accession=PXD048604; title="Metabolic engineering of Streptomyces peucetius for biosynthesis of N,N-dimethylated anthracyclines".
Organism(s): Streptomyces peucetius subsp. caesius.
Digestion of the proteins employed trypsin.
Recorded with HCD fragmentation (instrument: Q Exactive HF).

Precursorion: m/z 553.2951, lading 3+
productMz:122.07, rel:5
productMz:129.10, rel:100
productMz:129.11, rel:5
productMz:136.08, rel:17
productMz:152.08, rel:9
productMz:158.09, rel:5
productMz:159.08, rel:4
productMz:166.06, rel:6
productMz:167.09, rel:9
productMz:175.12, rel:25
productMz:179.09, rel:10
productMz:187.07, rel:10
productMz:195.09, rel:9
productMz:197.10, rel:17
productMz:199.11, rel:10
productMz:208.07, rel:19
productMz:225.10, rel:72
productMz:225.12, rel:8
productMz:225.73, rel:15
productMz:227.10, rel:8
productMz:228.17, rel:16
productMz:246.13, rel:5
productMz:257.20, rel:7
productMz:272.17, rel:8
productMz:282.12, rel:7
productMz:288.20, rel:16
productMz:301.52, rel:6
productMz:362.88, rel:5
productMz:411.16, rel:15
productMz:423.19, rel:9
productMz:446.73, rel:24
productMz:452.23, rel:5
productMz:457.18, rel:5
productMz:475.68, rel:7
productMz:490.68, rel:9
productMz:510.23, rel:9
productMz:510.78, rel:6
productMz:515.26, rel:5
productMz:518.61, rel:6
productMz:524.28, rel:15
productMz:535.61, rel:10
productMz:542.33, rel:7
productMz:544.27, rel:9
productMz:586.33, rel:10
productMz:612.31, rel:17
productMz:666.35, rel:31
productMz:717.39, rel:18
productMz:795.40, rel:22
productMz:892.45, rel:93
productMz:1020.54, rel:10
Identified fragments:
175.12,y1
452.23,y3
666.35,y5
795.40,y6
892.45,y7
446.73,y7++
1020.54,y8
510.78,y8++
717.39,y12++
524.28,y13+++
225.10,b2
282.12,b3
411.16,b4
510.23,b5
158.09,y1-NH3
197.10,a2
159.08,int. GE-CO
167.09,int. HG-CO
187.07,int. GE
195.09,int. HG
199.11,int. PE-CO
227.10,int. PE
228.17,int. VK
257.20,int. KK
423.19,int. HGEV
129.11,imm. R
136.08,imm. Y
Sequence: SHGEVKKPETINYR - 0.99
Formula: C72H116N22O23 | Monoisotopic mass: 1656.8584 Da | Precursor error: +3.1 ppm | Matched intensity: 62% | Backbone bonds with an ion: 11 of 13 | Organism: Streptomyces peucetius | Observed mass: 1656.863 Da | Specificity: one end was not made by the enzyme | Order taken from the database: T10-I11, N12-Y13